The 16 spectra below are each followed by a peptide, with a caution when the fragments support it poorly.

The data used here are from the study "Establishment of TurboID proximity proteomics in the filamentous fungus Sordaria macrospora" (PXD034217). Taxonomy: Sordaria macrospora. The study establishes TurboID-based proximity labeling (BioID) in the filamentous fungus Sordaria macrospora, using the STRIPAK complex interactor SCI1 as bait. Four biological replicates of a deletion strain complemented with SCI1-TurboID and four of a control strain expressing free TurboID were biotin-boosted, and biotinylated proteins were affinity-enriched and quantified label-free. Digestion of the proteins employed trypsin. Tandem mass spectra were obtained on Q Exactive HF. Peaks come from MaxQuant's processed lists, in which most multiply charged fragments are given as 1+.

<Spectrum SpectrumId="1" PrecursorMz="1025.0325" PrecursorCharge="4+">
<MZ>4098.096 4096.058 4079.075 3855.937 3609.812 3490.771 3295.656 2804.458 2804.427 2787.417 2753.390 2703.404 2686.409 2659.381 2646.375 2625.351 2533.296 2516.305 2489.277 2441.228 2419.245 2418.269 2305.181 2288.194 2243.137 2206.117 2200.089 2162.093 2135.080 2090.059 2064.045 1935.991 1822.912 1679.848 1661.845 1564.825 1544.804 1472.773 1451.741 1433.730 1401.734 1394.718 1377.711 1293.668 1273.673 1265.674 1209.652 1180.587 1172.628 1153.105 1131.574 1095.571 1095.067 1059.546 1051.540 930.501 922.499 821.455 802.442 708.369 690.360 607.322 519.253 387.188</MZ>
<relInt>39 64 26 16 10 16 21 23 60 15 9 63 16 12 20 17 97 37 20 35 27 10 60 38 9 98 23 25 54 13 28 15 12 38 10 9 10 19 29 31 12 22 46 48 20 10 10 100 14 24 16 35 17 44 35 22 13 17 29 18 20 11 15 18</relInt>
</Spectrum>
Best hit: unidentified

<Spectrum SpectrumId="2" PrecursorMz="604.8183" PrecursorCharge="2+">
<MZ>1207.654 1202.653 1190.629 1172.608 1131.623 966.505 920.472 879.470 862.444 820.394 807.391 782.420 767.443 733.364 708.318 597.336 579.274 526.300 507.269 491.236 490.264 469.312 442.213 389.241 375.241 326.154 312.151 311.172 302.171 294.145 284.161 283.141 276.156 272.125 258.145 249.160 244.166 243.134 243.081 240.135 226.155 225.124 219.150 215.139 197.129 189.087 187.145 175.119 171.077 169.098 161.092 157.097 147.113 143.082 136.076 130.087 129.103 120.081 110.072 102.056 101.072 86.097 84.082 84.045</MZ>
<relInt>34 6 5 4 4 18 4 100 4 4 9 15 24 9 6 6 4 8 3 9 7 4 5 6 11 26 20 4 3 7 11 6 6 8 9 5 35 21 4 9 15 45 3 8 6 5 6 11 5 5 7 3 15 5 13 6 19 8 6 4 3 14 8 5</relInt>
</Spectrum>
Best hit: [Formyl]-LTSPGQAHLEK 70%; alternatively LT[Formyl]SPGQAHLEK 15%
These differ only in where the modification sits.
Explained peaks, taking the likeliest candidate:
| m/z | ion |
|---|---|
| 84.045 | imm(E-H2O) |
| 84.082 | imm(K-NH3) |
| 86.097 | imm(L/I) |
| 101.072 | imm(Q) |
| 102.056 | imm(E) |
| 110.072 | imm(H) |
| 129.103 | y1-H2O |
| 130.087 | y1-NH3 |
| 147.113 | y1 |
| 161.092 | int(TS-CO) |
| 171.077 | int(TS-H2O) |
| 189.087 | int(TS) |
| 215.139 | a2 |
| 225.124 | b2-H2O |
| 243.134 | b2 |
| 258.145 | y2-H2O |
| 276.156 | y2 |
| 283.141 | int(PGQ) |
| 302.171 | a3 |
| 389.241 | y3 |
| 491.236 | int(PGQAH) |
| 526.300 | y4 |
| 597.336 | y5 |
| 782.420 | y7 |
| 820.394 | b8 |
| 862.444 | y8-NH3 |
| 879.470 | y8 |
| 966.505 | y9 |

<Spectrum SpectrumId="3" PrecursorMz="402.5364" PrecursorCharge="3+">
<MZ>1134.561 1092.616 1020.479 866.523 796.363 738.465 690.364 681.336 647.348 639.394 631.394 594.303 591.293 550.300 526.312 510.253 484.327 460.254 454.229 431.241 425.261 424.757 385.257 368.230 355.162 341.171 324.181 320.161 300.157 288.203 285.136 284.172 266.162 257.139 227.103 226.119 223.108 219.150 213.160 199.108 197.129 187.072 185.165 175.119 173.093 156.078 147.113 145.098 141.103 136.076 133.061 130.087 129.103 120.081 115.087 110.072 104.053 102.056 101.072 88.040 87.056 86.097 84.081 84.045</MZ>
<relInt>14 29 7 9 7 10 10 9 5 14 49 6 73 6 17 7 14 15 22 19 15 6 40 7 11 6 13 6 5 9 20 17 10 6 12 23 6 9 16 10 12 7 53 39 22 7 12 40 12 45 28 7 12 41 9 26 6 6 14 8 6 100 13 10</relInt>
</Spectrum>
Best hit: APQLDSYFHK 99%
Explained peaks:
| m/z | ion |
|---|---|
| 84.045 | imm(Q-NH3) |
| 84.081 | imm(K-NH3) |
| 86.097 | imm(L/I) |
| 88.040 | imm(D) |
| 101.072 | imm(Q) |
| 110.072 | imm(H) |
| 120.081 | imm(F) |
| 129.103 | y1-H2O |
| 130.087 | y1-NH3 |
| 136.076 | imm(Y) |
| 141.103 | a2 |
| 147.113 | y1 |
| 266.162 | y2-H2O |
| 284.172 | y2 |
| 341.171 | y5^2 |
| 431.241 | y3 |
| 454.229 | int(PQLD) |
| 510.253 | y8-H2O^2 |
| 594.303 | y4 |
| 681.336 | y5 |
| 796.363 | y6 |
| 1020.479 | y8-NH3 |
| 1134.561 | y9 |

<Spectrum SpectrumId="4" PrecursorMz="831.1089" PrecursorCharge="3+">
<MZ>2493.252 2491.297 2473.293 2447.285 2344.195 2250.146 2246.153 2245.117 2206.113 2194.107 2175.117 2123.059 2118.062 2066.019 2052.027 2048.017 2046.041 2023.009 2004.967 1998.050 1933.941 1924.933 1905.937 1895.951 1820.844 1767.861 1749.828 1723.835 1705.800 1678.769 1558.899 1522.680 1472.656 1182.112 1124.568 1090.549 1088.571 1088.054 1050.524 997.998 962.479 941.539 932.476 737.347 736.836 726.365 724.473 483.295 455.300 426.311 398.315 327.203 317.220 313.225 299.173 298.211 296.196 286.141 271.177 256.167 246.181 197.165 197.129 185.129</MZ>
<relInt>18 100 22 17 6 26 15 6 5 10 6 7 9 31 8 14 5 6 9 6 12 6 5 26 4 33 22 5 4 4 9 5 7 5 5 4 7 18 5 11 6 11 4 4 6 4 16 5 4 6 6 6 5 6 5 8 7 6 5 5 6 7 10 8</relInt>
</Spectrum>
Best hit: KLAIAAGVPVVPGTEGAVETFEAVK plus a calcium ion in place of two protons (+37.947 Da), site not determined 40%
Explained peaks:
| m/z | ion |
|---|---|
| 246.181 | y2 |
| 256.167 | int(AIA) |
| 296.196 | b3-NH3 |
| 299.173 | int(AAGV) |
| 313.225 | b3 |
| 317.220 | y3 |
| 327.203 | int(AIAA) |
| 398.315 | a4 |
| 426.311 | b4 |
| 724.473 | b8 |
| 736.836 | y14^2 |
| 962.479 | y19^2 |
| 997.998 | y20^2 |
| 1088.054 | b22^2 |
| 1182.112 | y24^2 |
| 1472.656 | y14 |
| 1749.828 | y17-H2O |
| 1767.861 | y17 |
| 1905.937 | y19-H2O |
| 2046.041 | b21 |
| 2048.017 | y21-H2O |
| 2066.019 | y21 |
| 2175.117 | b22 |
| 2246.153 | b23 |
| 2250.146 | y23 |

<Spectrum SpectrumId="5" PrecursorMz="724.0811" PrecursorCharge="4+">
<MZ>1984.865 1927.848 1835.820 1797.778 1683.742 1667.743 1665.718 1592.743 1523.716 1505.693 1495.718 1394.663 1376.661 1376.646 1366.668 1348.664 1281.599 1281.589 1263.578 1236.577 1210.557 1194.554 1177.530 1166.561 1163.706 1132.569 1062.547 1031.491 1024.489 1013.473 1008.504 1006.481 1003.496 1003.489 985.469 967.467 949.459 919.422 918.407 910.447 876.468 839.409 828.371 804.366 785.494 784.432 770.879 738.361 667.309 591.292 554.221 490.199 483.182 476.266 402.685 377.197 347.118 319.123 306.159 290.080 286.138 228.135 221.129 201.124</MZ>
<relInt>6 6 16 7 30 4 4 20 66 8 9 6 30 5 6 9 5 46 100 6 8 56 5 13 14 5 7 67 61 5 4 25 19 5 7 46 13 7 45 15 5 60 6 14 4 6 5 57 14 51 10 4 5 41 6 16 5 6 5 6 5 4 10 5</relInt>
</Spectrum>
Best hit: [Formyl]-ETSHALHNLYSLEC[Carbamidomethyl]WGGATFDVAMR 65%; alternatively ETS[Formyl]HALHNLYSLEC[Carbamidomethyl]WGGATFDVAMR 15%; alternatively ET[Formyl]SHALHNLYSLEC[Carbamidomethyl]WGGATFDVAMR 10%
These differ only in where the modification sits.
Explained peaks, taking the likeliest candidate:
| m/z | ion |
|---|---|
| 201.124 | int(SL) |
| 228.135 | int(NL) |
| 286.138 | int(DVA) |
| 290.080 | int(EC[Carbamidomethyl]) |
| 306.159 | y2 |
| 319.123 | int(C[Carbamidomethyl]W-CO) |
| 347.118 | int(C[Carbamidomethyl]W) |
| 377.197 | y3 |
| 402.685 | b7^2 |
| 476.266 | y4 |
| 483.182 | b4 |
| 490.199 | int(SLEC[Carbamidomethyl]) |
| 554.221 | b5 |
| 591.292 | y5 |
| 667.309 | b6 |
| 738.361 | y6 |
| 804.366 | b7 |
| 839.409 | y7 |
| 910.447 | y8 |
| 918.407 | b8 |
| 949.459 | y9-H2O |
| 967.467 | y9 |
| 1003.496 | a9 |
| 1006.481 | y10-H2O |
| 1013.473 | b9-H2O |
| 1024.489 | y10 |
| 1031.491 | b9 |
| 1166.561 | a10 |
| 1177.530 | b10-NH3 |
| 1194.554 | b10 |
| 1263.578 | b11-H2O |
| 1281.589 | b11 |
| 1366.668 | a12 |
| 1376.661 | b12-H2O |
| 1394.663 | b12 |
| 1495.718 | a13 |
| 1505.693 | b13-H2O |
| 1523.716 | b13 |
| 1683.742 | b14 |

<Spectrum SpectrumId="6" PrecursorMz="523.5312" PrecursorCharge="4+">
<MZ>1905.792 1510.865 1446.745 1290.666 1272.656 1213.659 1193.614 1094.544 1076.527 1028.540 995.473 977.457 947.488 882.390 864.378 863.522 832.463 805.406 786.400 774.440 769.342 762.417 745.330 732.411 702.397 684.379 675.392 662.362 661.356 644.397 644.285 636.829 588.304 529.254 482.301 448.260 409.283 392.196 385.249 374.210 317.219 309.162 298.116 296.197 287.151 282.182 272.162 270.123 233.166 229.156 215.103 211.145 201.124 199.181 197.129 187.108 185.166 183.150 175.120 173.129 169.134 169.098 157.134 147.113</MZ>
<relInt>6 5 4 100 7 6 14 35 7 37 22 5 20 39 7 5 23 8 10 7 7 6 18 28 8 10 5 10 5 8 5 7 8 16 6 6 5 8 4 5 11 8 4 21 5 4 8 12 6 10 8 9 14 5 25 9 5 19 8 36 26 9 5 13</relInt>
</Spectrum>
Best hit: SIAPIYGVPVVLHTDHC[Propionamide]AK 75%
Explained peaks:
| m/z | ion |
|---|---|
| 147.113 | y1 |
| 169.098 | int(AP) |
| 169.134 | int(VP-CO) |
| 173.129 | a2 |
| 183.150 | int(PI-CO) |
| 197.129 | int(VP) |
| 201.124 | b2 |
| 211.145 | int(PI) |
| 272.162 | b3 |
| 282.182 | int(IAP) |
| 296.197 | int(VPV) |
| 374.210 | int(PIY) |
| 392.196 | y3 |
| 409.283 | int(PVVL) |
| 482.301 | b5 |
| 529.254 | y4 |
| 588.304 | y10-H2O^2 |
| 636.829 | y11-H2O^2 |
| 644.285 | y5 |
| 684.379 | b7-H2O |
| 745.330 | y6 |
| 805.406 | y14^2 |
| 864.378 | y7-H2O |
| 882.390 | y7 |
| 977.457 | y8-H2O |
| 995.473 | y8 |
| 1076.527 | y9-H2O |
| 1094.544 | y9 |
| 1193.614 | y10 |
| 1272.656 | y11-H2O |
| 1290.666 | y11 |
| 1446.745 | y13 |

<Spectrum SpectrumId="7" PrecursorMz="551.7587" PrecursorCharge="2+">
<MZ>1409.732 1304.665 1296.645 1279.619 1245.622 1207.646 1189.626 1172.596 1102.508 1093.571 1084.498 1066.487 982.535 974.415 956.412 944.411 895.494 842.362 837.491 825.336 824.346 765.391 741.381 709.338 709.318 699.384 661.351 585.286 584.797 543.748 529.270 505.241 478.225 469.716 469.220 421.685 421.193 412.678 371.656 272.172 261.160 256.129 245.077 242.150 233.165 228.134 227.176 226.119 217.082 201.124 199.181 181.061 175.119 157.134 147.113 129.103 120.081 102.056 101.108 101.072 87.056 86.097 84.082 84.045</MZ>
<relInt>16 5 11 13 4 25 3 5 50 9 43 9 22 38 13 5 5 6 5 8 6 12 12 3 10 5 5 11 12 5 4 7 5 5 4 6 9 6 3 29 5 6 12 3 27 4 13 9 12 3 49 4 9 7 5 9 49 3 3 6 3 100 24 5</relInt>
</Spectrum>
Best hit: not identified

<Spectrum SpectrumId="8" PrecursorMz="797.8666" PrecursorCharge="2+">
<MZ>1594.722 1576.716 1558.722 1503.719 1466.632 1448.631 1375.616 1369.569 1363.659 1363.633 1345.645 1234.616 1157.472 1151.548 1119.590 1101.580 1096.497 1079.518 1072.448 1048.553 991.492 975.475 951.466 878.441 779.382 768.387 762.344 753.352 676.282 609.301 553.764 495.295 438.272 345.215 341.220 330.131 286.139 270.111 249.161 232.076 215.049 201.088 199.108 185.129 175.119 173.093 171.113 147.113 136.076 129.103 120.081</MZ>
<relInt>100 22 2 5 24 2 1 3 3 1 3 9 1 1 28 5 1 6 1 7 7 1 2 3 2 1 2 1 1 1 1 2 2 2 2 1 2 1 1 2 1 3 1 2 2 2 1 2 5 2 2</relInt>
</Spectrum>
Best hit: unknown

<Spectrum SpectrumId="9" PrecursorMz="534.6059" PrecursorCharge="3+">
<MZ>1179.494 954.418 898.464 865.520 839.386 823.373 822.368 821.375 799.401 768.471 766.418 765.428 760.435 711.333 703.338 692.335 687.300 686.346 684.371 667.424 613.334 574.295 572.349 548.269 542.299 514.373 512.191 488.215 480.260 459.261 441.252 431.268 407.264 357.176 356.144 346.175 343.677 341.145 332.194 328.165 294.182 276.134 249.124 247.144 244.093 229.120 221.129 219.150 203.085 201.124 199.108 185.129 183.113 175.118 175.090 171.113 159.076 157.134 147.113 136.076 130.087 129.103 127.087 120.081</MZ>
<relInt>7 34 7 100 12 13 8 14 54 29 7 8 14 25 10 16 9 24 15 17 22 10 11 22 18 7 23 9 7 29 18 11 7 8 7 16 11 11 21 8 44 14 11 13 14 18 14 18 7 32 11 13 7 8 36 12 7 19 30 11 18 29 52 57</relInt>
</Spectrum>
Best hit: LAFQNEVDAATFFK with an M+1 precursor 99%
Explained peaks:
| m/z | ion |
|---|---|
| 120.081 | imm(F) |
| 129.103 | y1-H2O |
| 130.087 | y1-NH3 |
| 147.113 | y1 |
| 157.134 | a2 |
| 185.129 | b2 |
| 221.129 | y3^2 |
| 294.182 | y2 |
| 332.194 | b3 |
| 357.176 | int(VDAA) |
| 441.252 | y3 |
| 542.299 | y4 |
| 574.295 | b5 |
| 613.334 | y5 |
| 684.371 | y6 |
| 703.338 | b6 |
| 799.401 | y7 |
| 898.464 | y8 |

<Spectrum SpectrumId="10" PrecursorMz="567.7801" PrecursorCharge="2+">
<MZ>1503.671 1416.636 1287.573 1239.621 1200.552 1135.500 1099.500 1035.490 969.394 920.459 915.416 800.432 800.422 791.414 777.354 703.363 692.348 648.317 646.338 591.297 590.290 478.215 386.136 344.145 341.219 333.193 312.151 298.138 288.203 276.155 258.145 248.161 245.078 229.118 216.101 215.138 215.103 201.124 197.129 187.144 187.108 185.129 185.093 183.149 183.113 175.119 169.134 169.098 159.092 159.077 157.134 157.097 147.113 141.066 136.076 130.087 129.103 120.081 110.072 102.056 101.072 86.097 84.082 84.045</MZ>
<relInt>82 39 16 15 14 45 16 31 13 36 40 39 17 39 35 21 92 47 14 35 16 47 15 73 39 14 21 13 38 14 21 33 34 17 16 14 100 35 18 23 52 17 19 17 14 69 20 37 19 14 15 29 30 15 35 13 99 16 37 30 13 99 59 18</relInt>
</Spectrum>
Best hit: VDEVTISDT[Formyl]K 65%; alternatively VDEVTIS[Formyl]DTK 20%
These differ only in where the modification sits.
Explained peaks, taking the likeliest candidate:
| m/z | ion |
|---|---|
| 84.045 | imm(E-H2O) |
| 84.082 | imm(K-NH3) |
| 86.097 | imm(L/I) |
| 102.056 | imm(E) |
| 129.103 | y1-H2O |
| 130.087 | y1-NH3 |
| 147.113 | y1 |
| 187.108 | a2 |
| 215.103 | b2 |
| 258.145 | y2-H2O |
| 276.155 | y2 |
| 344.145 | b3 |
| 478.215 | y4 |
| 591.297 | y5 |
| 692.348 | y6 |
| 791.414 | y7 |
| 920.459 | y8 |
| 1035.490 | y9 |

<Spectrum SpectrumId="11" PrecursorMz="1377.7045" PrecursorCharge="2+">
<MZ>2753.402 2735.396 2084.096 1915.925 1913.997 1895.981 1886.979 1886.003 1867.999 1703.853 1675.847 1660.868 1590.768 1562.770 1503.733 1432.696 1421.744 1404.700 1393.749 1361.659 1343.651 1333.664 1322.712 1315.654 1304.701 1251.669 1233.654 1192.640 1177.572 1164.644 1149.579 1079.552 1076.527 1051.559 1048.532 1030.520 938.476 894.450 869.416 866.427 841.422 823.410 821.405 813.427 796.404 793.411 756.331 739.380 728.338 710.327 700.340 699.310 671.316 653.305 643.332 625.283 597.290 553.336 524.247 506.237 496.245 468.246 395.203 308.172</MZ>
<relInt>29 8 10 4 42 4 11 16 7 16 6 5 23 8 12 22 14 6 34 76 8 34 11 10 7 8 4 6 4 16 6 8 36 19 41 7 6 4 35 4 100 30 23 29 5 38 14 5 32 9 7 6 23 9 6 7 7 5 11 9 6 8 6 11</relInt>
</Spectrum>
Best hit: LGHSEFGLPILSAAPS[Formyl]TPGTPVESSFK 75%; alternatively LGHSEFGLPILSAAPST[Formyl]PGTPVESSFK 10%
These differ only in where the modification sits.
Explained peaks, taking the likeliest candidate:
| m/z | ion |
|---|---|
| 308.172 | b3 |
| 395.203 | b4 |
| 468.246 | y4 |
| 506.237 | b5-H2O |
| 524.247 | b5 |
| 553.336 | int(PILSAA) |
| 597.290 | y5 |
| 653.305 | b6-H2O |
| 671.316 | b6 |
| 700.340 | a7 |
| 710.327 | b7-H2O |
| 728.338 | b7 |
| 793.411 | y7 |
| 813.427 | a8 |
| 823.410 | b8-H2O |
| 841.422 | b8 |
| 894.450 | y8 |
| 938.476 | b9 |
| 1030.520 | y10-H2O |
| 1048.532 | y10 |
| 1051.559 | b10 |
| 1149.579 | y11 |
| 1164.644 | b11 |
| 1233.654 | b12-H2O |
| 1251.669 | b12 |
| 1304.701 | b13-H2O |
| 1322.712 | b13 |
| 1343.651 | y13-H2O |
| 1361.659 | y13 |
| 1393.749 | b14 |
| 1432.696 | y14 |
| 1503.733 | y15 |
| 1590.768 | y16 |
| 1703.853 | y17 |
| 1895.981 | y19-H2O |
| 1913.997 | y19 |
| 2084.096 | y21 |

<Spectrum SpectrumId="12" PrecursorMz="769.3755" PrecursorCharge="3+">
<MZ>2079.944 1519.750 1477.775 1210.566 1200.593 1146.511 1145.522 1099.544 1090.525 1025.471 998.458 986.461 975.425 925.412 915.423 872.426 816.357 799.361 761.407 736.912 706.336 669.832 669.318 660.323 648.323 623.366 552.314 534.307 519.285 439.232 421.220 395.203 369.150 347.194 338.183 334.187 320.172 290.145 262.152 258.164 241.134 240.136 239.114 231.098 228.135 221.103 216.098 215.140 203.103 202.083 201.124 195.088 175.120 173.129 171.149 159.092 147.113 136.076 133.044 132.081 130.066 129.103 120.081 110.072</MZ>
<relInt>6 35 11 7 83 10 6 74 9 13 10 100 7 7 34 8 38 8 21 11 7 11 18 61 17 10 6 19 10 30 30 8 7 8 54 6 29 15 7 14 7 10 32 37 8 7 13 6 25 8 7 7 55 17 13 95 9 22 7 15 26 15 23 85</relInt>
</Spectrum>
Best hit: TEVQFGHAGAFANSQLETAAT[Formyl]K 35%
Explained peaks:
| m/z | ion |
|---|---|
| 110.072 | imm(H) |
| 120.081 | imm(F) |
| 129.103 | y1-H2O |
| 130.066 | y2-NH3^2 |
| 147.113 | y1 |
| 203.103 | a2 |
| 231.098 | b2 |
| 347.194 | y3 |
| 519.285 | y5 |
| 648.323 | y6 |
| 761.407 | y7 |
| 799.361 | b7 |
| 872.426 | y8-NH3 |
| 998.458 | b10 |
| 1090.525 | y10 |
| 1145.522 | b11 |

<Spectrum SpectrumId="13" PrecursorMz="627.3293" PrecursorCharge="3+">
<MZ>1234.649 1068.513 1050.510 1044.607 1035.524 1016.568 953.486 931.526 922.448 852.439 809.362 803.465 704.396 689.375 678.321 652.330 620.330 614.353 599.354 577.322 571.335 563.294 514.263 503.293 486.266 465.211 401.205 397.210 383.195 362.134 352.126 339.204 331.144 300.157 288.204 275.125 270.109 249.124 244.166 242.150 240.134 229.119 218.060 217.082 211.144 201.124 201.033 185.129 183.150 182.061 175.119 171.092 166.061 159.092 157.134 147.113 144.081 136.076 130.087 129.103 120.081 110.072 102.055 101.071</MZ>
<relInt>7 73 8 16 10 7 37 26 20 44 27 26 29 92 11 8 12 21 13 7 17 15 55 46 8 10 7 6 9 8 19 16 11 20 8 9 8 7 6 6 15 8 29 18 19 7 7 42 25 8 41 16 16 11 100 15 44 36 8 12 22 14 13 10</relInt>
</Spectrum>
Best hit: QILMRELLQAQELTR, carrying a calcium ion in place of two protons (+37.947 Da) at an undetermined site 30%
Explained peaks:
| m/z | ion |
|---|---|
| 101.071 | a1 |
| 102.055 | imm(E) |
| 175.119 | y1 |
| 242.150 | b2 |
| 486.266 | b4 |
| 809.362 | b6 |
| 922.448 | b7 |
| 1035.524 | b8 |
| 1234.649 | b10 |

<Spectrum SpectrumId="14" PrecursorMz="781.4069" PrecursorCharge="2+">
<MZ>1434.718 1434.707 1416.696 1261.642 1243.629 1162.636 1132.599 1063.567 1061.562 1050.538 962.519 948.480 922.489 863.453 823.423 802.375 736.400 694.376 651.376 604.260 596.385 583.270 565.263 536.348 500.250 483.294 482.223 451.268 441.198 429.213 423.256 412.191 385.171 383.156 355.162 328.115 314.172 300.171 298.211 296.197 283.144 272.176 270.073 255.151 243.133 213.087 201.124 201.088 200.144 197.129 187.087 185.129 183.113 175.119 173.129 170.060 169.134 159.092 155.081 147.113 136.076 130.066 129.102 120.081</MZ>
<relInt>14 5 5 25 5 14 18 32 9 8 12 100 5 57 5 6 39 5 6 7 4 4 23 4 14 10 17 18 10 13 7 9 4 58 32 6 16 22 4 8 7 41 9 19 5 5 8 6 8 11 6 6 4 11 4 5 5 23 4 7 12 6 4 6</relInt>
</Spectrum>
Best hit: WLEALPDGIDYLR with an M+1 precursor 99%
Explained peaks:
| m/z | ion |
|---|---|
| 136.076 | imm(Y) |
| 159.092 | imm(W) |
| 175.119 | y1 |
| 272.176 | a2 |
| 300.171 | b2 |
| 314.172 | int(LEA) |
| 429.213 | b3 |
| 451.268 | y3 |
| 500.250 | b4 |
| 736.400 | y6 |
| 948.480 | y8 |
| 1061.562 | y9 |
| 1132.599 | y10 |
| 1243.629 | y11-H2O |
| 1261.642 | y11 |

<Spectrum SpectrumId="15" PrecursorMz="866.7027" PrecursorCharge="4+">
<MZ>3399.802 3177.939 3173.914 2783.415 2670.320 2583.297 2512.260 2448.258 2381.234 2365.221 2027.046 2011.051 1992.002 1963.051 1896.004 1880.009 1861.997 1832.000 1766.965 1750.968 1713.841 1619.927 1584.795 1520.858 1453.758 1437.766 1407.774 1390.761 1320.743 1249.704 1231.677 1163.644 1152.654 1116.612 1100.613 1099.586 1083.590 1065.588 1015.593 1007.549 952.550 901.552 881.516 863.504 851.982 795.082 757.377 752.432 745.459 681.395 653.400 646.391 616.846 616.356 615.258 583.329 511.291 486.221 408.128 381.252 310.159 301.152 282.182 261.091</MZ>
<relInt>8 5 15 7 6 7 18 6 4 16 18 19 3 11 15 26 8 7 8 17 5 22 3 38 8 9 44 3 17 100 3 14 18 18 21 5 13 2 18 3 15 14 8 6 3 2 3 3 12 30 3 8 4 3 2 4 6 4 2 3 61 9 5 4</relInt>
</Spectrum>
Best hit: KGDPLAVLSAM[Oxidation]K[Biotin]MEMVISAPHNGVVSTLAVR 45%; alternatively KGDPLAVLSAMK[Biotin]M[Oxidation]EMVISAPHNGVVSTLAVR 45%
These differ only in where the modification sits.
Explained peaks, taking the likeliest candidate:
| m/z | ion |
|---|---|
| 261.091 | int(ME) |
| 282.182 | int(PLA) |
| 301.152 | b3 |
| 381.252 | int(PLAV) |
| 486.221 | int(K[Biotin]M) |
| 511.291 | b5 |
| 616.356 | y12-H2O^2 |
| 616.846 | y12-NH3^2 |
| 646.391 | y6 |
| 653.400 | a7 |
| 681.395 | b7 |
| 745.459 | y7 |
| 863.504 | b9-H2O |
| 881.516 | b9 |
| 901.552 | y9 |
| 952.550 | b10 |
| 1015.593 | y10 |
| 1099.586 | b11 |
| 1152.654 | y11 |
| 1249.704 | y12 |
| 1320.743 | y13 |
| 1407.774 | y14 |
| 1453.758 | b12 |
| 1520.858 | y15 |
| 1584.795 | b13 |
| 1619.927 | y16 |
| 1713.841 | b14 |
| 1750.968 | y17 |
| 1861.997 | y18-H2O |
| 1880.009 | y18 |
| 2011.051 | y19 |
| 2365.221 | y20 |
| 2448.258 | y21-CH4SO |
| 2512.260 | y21 |
| 2583.297 | y22 |
| 2670.320 | y23 |
| 2783.415 | y24 |

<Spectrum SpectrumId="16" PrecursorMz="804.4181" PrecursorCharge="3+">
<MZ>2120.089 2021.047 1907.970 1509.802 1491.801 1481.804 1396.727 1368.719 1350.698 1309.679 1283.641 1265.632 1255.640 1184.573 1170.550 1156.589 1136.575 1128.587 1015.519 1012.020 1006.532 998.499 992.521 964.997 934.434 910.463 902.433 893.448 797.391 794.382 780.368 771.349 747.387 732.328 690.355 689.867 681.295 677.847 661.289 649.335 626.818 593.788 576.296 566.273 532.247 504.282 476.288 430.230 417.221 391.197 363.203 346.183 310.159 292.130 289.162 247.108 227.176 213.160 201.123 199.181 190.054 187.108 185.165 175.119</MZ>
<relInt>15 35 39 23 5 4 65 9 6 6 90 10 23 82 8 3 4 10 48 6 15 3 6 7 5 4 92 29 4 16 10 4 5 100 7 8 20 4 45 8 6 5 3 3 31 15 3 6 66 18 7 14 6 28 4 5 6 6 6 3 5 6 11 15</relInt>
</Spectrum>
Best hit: GAYVNKM[Oxidation]LLKLGD[Methyl]TC[Carbamidomethyl]NVESLR 25%; alternatively GAYVNKM[Oxidation]LLK[Methyl]LGDTC[Carbamidomethyl]NVESLR 10%
These differ only in where the modification sits.
Explained peaks, taking the likeliest candidate:
| m/z | ion |
|---|---|
| 175.119 | y1 |
| 292.130 | b3 |
| 363.203 | a4 |
| 391.197 | b4 |
| 504.282 | y4 |
| 780.368 | b7 |
| 893.448 | b8 |
| 1006.532 | b9 |
| 1907.970 | b17 |
| 2021.047 | y17 |
| 2120.089 | y18 |